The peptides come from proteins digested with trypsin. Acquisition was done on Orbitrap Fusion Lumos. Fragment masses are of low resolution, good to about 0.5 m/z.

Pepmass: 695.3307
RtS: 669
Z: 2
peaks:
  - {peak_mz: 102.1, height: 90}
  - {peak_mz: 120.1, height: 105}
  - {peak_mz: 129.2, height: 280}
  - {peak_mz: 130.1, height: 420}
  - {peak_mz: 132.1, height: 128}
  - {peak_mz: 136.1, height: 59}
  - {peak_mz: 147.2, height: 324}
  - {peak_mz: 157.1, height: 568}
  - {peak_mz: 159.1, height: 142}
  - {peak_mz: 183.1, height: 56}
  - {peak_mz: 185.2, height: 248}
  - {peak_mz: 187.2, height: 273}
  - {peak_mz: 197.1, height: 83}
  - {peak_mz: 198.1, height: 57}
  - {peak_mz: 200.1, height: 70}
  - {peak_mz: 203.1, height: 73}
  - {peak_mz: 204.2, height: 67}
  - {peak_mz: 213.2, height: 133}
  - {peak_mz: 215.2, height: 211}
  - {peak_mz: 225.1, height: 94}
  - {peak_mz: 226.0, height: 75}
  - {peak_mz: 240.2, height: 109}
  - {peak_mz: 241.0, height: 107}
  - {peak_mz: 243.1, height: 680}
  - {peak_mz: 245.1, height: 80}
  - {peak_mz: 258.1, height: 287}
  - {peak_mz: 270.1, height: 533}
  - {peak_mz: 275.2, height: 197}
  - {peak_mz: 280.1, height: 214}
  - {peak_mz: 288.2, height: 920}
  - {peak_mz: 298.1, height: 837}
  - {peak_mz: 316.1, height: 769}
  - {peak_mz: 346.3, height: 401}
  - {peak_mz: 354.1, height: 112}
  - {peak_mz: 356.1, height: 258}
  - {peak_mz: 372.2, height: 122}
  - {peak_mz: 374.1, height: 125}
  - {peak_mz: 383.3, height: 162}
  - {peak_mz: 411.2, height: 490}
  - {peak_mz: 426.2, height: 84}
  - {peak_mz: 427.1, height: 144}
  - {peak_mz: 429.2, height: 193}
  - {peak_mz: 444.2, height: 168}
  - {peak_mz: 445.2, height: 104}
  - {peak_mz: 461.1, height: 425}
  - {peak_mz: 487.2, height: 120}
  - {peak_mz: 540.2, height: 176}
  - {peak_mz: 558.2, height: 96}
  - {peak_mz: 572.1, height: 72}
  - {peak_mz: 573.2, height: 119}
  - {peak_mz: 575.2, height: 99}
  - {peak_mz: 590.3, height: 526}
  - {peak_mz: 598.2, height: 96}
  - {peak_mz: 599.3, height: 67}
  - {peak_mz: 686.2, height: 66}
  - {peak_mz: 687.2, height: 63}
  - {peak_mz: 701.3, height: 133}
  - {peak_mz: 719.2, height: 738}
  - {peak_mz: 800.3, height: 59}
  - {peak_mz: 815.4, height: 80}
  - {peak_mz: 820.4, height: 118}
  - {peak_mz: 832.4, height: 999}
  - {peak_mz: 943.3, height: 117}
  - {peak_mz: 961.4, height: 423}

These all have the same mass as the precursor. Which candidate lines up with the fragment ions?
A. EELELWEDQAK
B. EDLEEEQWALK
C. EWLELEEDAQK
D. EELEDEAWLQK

C fits best. Matched ions (b and y): 7 for A, 4 for B, 12 for C and 4 for D.

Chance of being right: 0.99
Interpreted peaks: a1 at 102.1, y1-17 at 130.1, y1 at 147.2, immonium W at 159.1, y2-17 at 258.1, y2 at 275.2, a2 at 288.2, b2-18 at 298.1, b2 at 316.1, y3 at 346.3, b3-18 at 411.2, b3 at 429.2, y4-17 at 444.2, y4 at 461.1, b4-18 at 540.2, b4 at 558.2, y5-18 at 572.1, y5-17 at 573.2, y5 at 590.3, parent-18^2 at 686.2, y6-18 at 701.3, y6 at 719.2, b6 at 800.3, y7-17 at 815.4, y7 at 832.4, y8 at 961.4